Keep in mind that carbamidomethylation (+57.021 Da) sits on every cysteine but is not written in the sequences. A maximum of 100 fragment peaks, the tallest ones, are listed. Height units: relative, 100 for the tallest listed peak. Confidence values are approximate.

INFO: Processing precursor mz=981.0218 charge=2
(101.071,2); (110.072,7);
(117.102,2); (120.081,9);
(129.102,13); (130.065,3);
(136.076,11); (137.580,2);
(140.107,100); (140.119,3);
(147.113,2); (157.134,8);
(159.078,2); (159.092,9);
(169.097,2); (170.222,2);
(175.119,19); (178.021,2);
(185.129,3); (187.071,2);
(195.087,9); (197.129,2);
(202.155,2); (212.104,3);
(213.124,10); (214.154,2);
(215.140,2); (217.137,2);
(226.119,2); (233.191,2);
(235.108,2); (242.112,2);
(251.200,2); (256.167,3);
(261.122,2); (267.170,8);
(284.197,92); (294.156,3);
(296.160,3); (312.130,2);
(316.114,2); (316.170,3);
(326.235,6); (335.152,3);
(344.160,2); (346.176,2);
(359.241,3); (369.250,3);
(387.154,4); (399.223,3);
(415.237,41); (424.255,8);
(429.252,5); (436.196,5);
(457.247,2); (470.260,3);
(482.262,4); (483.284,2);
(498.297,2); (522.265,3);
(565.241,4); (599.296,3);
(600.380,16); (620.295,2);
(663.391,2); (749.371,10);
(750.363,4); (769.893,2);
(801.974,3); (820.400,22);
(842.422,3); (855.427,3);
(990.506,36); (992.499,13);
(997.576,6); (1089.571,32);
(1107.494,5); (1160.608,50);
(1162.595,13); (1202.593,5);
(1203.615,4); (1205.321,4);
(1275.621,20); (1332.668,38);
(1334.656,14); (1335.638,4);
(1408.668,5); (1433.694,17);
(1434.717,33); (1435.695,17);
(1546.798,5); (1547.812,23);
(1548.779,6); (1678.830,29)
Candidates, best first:
1) VK(+56.03)MLTGDAVGIAK(+56.03)ETCR - 0.90
Modified residues: propionylation on K2 and propionylation on K13; Chemical formula: C83H145N23O27S2; Mass error: +8.6 ppm; Observed mass: 1960.029 Da; Residues whose order the peaks leave open: V1-K2, G10-I11
Assigned peaks: 157.134: int(IA-CO) | 159.078: int(TG) | 175.119: y1 | 185.129: int(IA) | 187.071: int(DA) | 197.129: int(LT-H2O) | 215.140: int(LT) | 256.167: int(AK(+56.03)) | 267.170: b2-NH3 | 284.197: b2 | 316.170: int(K(+56.03)M) | 335.152: y2 | 369.250: int(IAK(+56.03)) | 415.237: b3 | 429.252: int(K(+56.03)ML) | 436.196: y3 | 565.241: y4 | 749.371: y5 | 820.400: y6 | 855.427: b8-NH3 | 990.506: y8 | 1089.571: y9 | 1160.608: y10 | 1275.621: y11 | 1332.668: y12 | 1433.694: y13 | 1546.798: y14

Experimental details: Sample species: Saccharomyces cerevisiae. Histones extracted with acidified ethanol and processed by filter-aided sample preparation; peptides separated on home-made C18 column, 56-min acetonitrile gradient, Easy nLC-1000 with Q Exactive HF, data-dependent top-15 HCD. Proteolytic enzyme: trypsin. Acquisition instrument: Q Exactive HF.